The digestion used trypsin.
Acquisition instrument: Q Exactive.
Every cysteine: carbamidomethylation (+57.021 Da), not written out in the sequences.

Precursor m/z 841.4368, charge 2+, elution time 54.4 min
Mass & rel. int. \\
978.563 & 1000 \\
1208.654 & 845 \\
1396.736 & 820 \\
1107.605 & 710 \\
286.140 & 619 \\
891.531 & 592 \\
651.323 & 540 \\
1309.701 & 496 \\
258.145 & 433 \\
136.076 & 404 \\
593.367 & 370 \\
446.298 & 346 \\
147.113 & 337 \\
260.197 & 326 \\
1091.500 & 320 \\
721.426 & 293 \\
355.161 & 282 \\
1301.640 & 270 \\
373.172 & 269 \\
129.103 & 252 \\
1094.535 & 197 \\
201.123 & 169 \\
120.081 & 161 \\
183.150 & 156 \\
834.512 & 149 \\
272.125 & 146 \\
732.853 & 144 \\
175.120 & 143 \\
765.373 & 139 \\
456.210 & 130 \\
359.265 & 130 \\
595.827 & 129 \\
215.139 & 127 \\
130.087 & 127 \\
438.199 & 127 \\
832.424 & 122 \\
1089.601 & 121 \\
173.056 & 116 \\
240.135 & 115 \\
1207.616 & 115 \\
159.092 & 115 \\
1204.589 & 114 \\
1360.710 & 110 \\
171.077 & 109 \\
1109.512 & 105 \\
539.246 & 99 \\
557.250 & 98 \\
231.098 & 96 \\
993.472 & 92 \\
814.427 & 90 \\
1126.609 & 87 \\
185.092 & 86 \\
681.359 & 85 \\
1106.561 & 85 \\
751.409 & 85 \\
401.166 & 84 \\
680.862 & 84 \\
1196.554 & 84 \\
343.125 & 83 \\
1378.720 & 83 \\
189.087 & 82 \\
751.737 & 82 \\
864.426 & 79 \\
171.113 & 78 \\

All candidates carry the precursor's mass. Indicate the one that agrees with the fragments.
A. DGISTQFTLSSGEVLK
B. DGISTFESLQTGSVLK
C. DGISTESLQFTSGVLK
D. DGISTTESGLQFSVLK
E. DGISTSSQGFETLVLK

D, DGISTTESGLQFSVLK. b and y ions matched: 9 for A, 10 for B, 10 for C, 16 for D and 10 for E.

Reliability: very strong
Fragment assignments: y1+ at 147.11, y2+ at 260.20, y3+ at 359.27, y4+ at 446.30, y5+ at 593.37, y6+ at 721.43, y7+ at 834.51, y8+ at 891.53, y9+ at 978.56, y10+ at 1107.61, y11+ at 1208.65, y12+ at 1309.70, y13+ at 1396.74, b2+ at 173.06, b3+ at 286.14, b4+ at 373.17, y1-H2O+ at 129.10, y1-NH3+ at 130.09, y10-H2O+ at 1089.60, y11-H2O++ at 595.83, y13-H2O+ at 1378.72, b4-H2O+ at 355.16, b5-H2O+ at 456.21, a3+ at 258.15, p-H2O++ at 832.42, internal-ST-H2O at 171.08, internal-GI at 171.11, internal-ST at 189.09, internal-IS at 201.12, internal-TE at 231.10, imm(F) at 120.08